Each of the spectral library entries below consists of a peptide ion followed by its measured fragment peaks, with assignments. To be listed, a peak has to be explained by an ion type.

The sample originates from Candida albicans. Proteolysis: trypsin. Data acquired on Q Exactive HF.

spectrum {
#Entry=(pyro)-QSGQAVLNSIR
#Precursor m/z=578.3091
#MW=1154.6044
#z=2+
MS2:
175.119 0.095 [y1]
181.061 0.041 [b2-18]
186.087 0.189 [GQ internal]
199.071 0.031 [b2]
202.082 0.075 [NS internal]
228.098 0.020 [a3]
255.108 0.027 [SGQ-18 internal]
256.093 0.025 [b3]
257.124 0.019 [GQA internal]
271.176 0.016 [y2-17]
273.119 0.256 [SGQ internal]
288.203 0.040 [y2]
315.165 0.014 [LNS internal]
356.156 0.075 [a4]
366.141 0.058 [b4-18]
375.235 0.113 [y3]
384.151 0.580 [b4]
427.193 0.038 [a5]
437.178 0.031 [b5-18]
438.161 0.094 [b5-17]
441.761 0.032 [y8-18^2+]
455.188 0.603 [b5]
472.251 0.044 [y4-17]
489.277 0.326 [y4]
526.262 0.047 [a6]
537.227 0.014 [b6-17]
554.256 0.079 [b6]
585.334 0.067 [y5-17]
602.361 1.000 [y5]
684.402 0.028 [y6-17]
701.429 0.602 [y6]
755.439 0.024 [y7-17]
772.466 0.487 [y7]
}
Confidence in the match: high, 99%

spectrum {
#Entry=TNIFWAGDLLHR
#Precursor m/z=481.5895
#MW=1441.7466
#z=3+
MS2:
120.081 0.281 [F immonium]
129.066 0.129 [AG internal]
159.091 0.343 [W immonium]
175.119 0.175 [y1]
188.102 0.051 [a2]
198.087 0.055 [b2-18]
199.071 0.070 [b2-17]
200.139 0.098 [NI-28 internal]
216.097 0.741 [b2]
228.134 0.041 [NI internal]
230.129 0.075 [WA-28 internal]
233.164 0.130 [IF-28 internal]
258.123 0.065 [WA internal]
261.159 0.070 [IF internal]
269.676 0.042 [y4^2+]
306.159 0.233 [FW-28 internal]
312.155 0.038 [b3-17]
312.177 0.203 [y2]
329.181 0.105 [b3]
334.154 0.180 [FW internal]
355.700 0.049 [y6^2+]
391.218 0.145 [y7^2+]
425.261 0.222 [y3]
475.745 0.365 [y8-17^2+]
484.258 0.164 [y8^2+]
538.345 0.312 [y4]
557.792 0.131 [y9^2+]
653.371 0.118 [y5]
710.393 0.663 [y6]
781.429 1.000 [y7]
967.507 0.331 [y8]
1114.574 0.083 [y9]
}
Confidence in the match: high, 99%

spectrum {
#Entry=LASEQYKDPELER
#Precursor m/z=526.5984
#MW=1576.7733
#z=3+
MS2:
136.075 0.321 [Y immonium]
157.133 0.423 [a2]
175.119 0.149 [y1]
185.128 0.339 [b2]
304.161 0.046 [y2]
322.174 0.098 [y5^2+]
345.140 0.174 [SEQ internal]
417.245 0.093 [y3]
520.927 0.049 [p-17^3+]
546.288 0.075 [y4]
580.290 0.129 [y9-18^2+]
589.295 0.082 [y9^2+]
643.339 1.000 [y5]
644.810 0.095 [y10-18^2+]
697.331 0.973 [y11^2+]
723.842 0.093 [y12-18^2+]
732.850 0.787 [y12^2+]
758.366 0.277 [y6]
886.460 0.231 [y7]
1049.523 0.207 [y8]
}
Confidence in the match: high, 99%

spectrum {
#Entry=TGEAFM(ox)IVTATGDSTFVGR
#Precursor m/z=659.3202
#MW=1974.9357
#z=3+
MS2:
120.081 0.239 [F immonium]
145.097 0.088 [TA-28 internal]
159.076 0.342 [b2]
173.092 0.137 [TA internal]
232.140 0.248 [y2]
274.103 0.099 [TGD internal]
288.118 0.186 [b3]
295.111 0.107 [FM(ox) internal]
331.208 0.226 [y3]
359.155 0.124 [b4]
366.148 0.150 [AFM(ox) internal]
408.193 0.097 [FM(ox)I internal]
478.276 0.418 [y4]
479.231 0.104 [AFM(ox)I internal]
506.225 0.105 [b5]
556.266 0.083 [y11^2+]
556.764 0.085 [y11^2+ isotope]
579.325 0.331 [y5]
635.248 0.185 [b6-18]
653.258 0.328 [b6]
666.356 0.579 [y6]
738.347 0.093 [a7]
748.334 0.097 [b7-18]
766.341 0.345 [b7]
781.382 0.424 [y7]
820.390 0.117 [y8-18]
838.402 1.000 [y8]
939.450 0.662 [y9]
992.476 0.128 [y10-18]
1010.488 0.245 [y10]
1093.525 0.263 [y11-18]
1111.535 0.567 [y11]
1192.591 0.104 [y12-18]
}
Confidence in the match: high, 99%

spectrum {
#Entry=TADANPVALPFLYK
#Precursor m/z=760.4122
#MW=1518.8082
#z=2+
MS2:
120.081 0.053 [F immonium]
129.102 0.193 [y1-18]
136.076 0.056 [Y immonium]
145.097 0.150 [a2]
147.113 0.063 [y1]
159.077 0.048 [AD-28 internal]
169.134 0.073 [PV-28 internal]
173.092 0.189 [b2]
187.071 0.099 [AD internal]
197.128 0.068 [PV internal]
245.128 0.073 [PF internal]
268.165 0.106 [PVA internal]
270.109 0.058 [b3-18]
288.119 0.365 [b3]
301.114 0.098 [DAN internal]
310.176 0.120 [y2]
341.146 0.063 [b4-18]
358.211 0.095 [LPF internal]
359.156 0.147 [b4]
381.250 0.073 [PVAL internal]
382.209 0.046 [ANPV internal]
423.260 0.053 [y3]
455.189 0.129 [b5-18]
456.169 0.104 [b5-17]
473.199 0.134 [b5]
521.276 0.052 [PFLY internal]
524.316 0.100 [y9^2+]
652.298 0.048 [b7-17]
667.380 0.646 [y5]
780.465 0.172 [y6]
851.504 0.240 [y7]
950.572 0.091 [y8]
1047.622 1.000 [y9]
1161.667 0.132 [y10]
}
Confidence in the match: high, 99%

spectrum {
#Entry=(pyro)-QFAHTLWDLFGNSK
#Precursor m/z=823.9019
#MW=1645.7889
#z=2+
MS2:
120.081 0.191 [F immonium]
129.102 0.296 [y1-18]
130.086 0.114 [y1-17]
147.112 0.172 [y1]
234.144 0.408 [y2]
239.113 0.095 [HT internal]
331.161 0.086 [y3-17]
348.187 0.171 [y3]
388.181 0.113 [y4-17]
405.209 0.550 [y4]
439.208 0.705 [a4]
467.204 0.729 [b4]
540.256 0.231 [a5]
550.238 0.271 [b5-18]
552.277 0.463 [y5]
568.250 0.838 [b5]
653.342 0.096 [a6]
659.331 0.416 [y11^2+]
663.323 0.391 [b6-18]
665.362 0.450 [y6]
681.334 0.436 [b6]
685.843 0.084 [y12-18^2+]
780.388 0.343 [y7]
814.894 0.663 [p-18^2+]
815.396 1.000 [p-18^2+ isotope]
839.417 0.139 [a7]
867.409 0.128 [b7]
964.427 0.156 [b8-18]
966.466 0.607 [y8]
982.440 0.574 [b8]
1079.550 0.510 [y9]
1095.528 0.260 [b9]
1096.526 0.271 [b9 isotope]
1180.599 0.731 [y10]
1242.589 0.139 [b10]
1299.613 0.118 [b11]
1413.659 0.123 [b12]
}
Confidence in the match: high, 99%